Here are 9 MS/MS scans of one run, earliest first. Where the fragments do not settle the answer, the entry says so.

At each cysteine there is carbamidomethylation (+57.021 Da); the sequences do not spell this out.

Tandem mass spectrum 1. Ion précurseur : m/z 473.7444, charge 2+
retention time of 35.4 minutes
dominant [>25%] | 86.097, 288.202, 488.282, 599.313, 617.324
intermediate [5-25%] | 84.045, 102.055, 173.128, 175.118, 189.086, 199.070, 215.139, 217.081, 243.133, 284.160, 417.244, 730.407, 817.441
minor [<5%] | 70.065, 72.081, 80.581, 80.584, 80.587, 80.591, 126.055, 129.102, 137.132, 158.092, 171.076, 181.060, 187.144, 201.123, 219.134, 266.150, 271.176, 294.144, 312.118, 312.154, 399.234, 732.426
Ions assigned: 175.118: y1, 288.202: y2, 417.244: y3, 488.282: y4, 617.324: y5, 730.407: y6, 817.441: y7, 217.081: b2, 158.092: y1-NH3, 271.176: y2-NH3, 399.234: y3-H2O, 599.313: y5-H2O, 199.070: b2-H2O, 312.154: b3-H2O, 102.055: a1, 189.086: a2, 173.128: SI-CO internal, 201.123: SI internal, 215.139: IE-CO internal, 243.133: IE internal, 84.045: immonium E-H2O, 86.097: immonium L/I
Best match: ESIEAEIR
Confidence in the match: high, 99%
Chemical formula: C39H67N11O16 | Source protein: vesicle-fusing ATPase (G4M0P7)

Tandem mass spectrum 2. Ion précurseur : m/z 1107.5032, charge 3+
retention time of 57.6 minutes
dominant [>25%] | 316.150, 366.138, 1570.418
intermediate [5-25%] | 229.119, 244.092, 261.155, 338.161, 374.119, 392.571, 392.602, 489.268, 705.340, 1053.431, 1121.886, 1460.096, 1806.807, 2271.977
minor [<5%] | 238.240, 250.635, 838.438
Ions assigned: 261.155: y2, 489.268: y4, 705.340: y6, 1806.807: y16, 316.150: b3, 374.119: DEE internal
Best match: SLDIDQNELLDEEPETDESEKSVTDEVNK
Confidence in the match: low, 60%

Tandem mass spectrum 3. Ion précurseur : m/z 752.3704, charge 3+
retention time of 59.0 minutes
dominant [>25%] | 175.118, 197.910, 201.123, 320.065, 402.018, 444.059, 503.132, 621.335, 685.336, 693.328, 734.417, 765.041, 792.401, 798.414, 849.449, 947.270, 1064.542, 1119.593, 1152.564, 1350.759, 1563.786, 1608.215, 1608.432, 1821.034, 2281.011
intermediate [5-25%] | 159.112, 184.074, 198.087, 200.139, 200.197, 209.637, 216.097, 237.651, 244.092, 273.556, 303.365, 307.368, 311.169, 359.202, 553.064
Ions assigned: 175.118: y1, 685.336: y5, 798.414: y6, 216.097: b2, 359.202: y3-CH4SO, 621.335: y5-CH4SO, 734.417: y6-CH4SO, 849.449: y7-CH4SO, 1064.542: y9-CH4SO, 198.087: b2-H2O, 311.169: b3-H2O
Best match: QSIENLQNLSSQDLYVTM(+15.99)R
Confidence in the match: low, 60%

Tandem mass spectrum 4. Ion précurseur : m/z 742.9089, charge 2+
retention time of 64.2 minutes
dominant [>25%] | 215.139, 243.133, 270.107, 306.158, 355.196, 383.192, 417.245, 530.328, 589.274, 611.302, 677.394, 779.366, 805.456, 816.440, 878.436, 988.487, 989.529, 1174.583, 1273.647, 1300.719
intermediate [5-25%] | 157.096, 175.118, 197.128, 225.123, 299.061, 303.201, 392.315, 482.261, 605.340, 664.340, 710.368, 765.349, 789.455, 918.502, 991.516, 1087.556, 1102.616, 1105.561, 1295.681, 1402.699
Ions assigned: 175.118: y1, 605.340: y5, 789.455: y7, 918.502: y8, 989.529: y9, 1102.616: y10, 1300.719: y12, 383.192: b4, 157.096: a2, 355.196: a4
Best match: SPPTLAELAPYVAR
Confidence in the match: high, 99%
Chemical formula: C68H109N17O20
Another precursor seems to contribute: ELVPGDIVEVSVGDKVPADMR/3 at m/z 742.38, with 243.133: b2, 306.158: y2, 589.274: y5, 611.302: b6, 816.440: y7, 988.487: y9, 1087.556: y10, 1174.583: y11, 1273.647: y12, 1402.699: y13

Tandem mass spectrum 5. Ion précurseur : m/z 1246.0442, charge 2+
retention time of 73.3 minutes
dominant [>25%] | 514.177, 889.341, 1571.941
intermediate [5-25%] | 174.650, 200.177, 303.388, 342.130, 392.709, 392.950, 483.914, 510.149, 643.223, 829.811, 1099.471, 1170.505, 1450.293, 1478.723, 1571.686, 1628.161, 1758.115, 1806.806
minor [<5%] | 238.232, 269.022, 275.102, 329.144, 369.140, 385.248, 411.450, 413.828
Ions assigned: 889.341: y8, 1099.471: y10, 1170.505: y11, 275.102: b2-NH3, 342.130: PDE internal, 514.177: PDEGD internal, 643.223: PDEGDE internal
Best match: QYEQEIQMAAEAPLPDEGDEDL
Confidence in the match: low, 60%

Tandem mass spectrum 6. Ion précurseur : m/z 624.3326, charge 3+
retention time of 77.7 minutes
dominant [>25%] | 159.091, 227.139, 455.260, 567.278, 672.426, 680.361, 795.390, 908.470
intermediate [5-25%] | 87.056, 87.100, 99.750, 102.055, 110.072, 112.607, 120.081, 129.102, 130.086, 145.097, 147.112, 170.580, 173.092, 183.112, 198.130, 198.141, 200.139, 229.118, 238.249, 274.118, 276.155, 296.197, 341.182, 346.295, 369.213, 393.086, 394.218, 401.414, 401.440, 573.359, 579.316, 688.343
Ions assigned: 147.112: y1, 573.359: y5, 672.426: y6, 173.092: b2, 129.102: y1-H2O, 130.086: y1-NH3, 145.097: a2, 87.056: immonium N, 102.055: immonium E, 159.091: immonium W
Best match: TAEQTPLSANWVAELIK
Confidence in the match: fairly high, 90%
Chemical formula: C84H135N21O27 | Source protein: Putative aldehyde dehydrogenase (G4VN20)

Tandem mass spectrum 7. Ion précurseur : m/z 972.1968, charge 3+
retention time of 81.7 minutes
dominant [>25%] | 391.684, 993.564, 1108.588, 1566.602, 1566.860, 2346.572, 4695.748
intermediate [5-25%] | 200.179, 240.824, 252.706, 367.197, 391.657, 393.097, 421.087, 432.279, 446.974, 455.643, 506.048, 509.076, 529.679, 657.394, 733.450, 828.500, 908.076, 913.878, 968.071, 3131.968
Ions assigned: 432.279: y4, 733.450: y7, 993.564: y9, 1108.588: y10
Best match: IGVLQANNLIGPISSDTLDPYSTITLAK
Confidence in the match: low, 60%

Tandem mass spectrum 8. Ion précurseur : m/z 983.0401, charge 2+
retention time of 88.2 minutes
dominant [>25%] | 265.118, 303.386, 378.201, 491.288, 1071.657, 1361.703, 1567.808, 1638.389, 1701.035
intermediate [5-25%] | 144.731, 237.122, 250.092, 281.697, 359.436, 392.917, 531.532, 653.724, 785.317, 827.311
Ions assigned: 1361.703: y11, 265.118: b2, 378.201: b3, 491.288: b4, 237.122: a2
Best match: TYLIIPELANEIYVWK
Confidence in the match: fairly high, 90%
Chemical formula: C96H145N19O25 | Source protein: Putative cytosolic purine 5-nucleotidase (A0A3Q0KP95)

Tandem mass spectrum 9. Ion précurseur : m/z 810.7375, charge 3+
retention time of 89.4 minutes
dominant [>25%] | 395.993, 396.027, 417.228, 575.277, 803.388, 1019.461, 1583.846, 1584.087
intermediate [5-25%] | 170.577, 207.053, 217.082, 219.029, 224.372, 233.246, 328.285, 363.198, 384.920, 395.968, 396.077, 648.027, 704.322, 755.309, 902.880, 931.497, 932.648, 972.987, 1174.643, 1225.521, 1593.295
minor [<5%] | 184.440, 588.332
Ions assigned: 363.198: y3, 575.277: y5, 704.322: y6, 803.388: y7, 1019.461: y9
Best match: LSWLQEDLIAEISEVEPDTSR
Confidence in the match: fairly high, 90%
Chemical formula: C106H168N26O39 | Source protein: Uncharacterized protein (C4Q310)

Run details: Sampled organism(s): Schistosoma mansoni. Reanalysis of shotgun proteomics data from dissected esophageal fragments of adult Schistosoma mansoni worms, aimed at characterising esophageal gland proteins (such as MEG proteins) as potential vaccine antigens. The original design compared esophageal fragments with the posterior male body as a reference proteome. Dissected worm fragments were sonicated, denatured with RapiGest, reduced, alkylated and trypsin-digested; 700 ng of peptides per run were separated over a 90 min gradient on a Q Exactive HF in positive mode with Top16 DDA. The sample: material: esophageal fragment of adult worm; time: adult, 45 days after mouse infection. Digest: trypsin. Mass spectrometer: Q Exactive HF.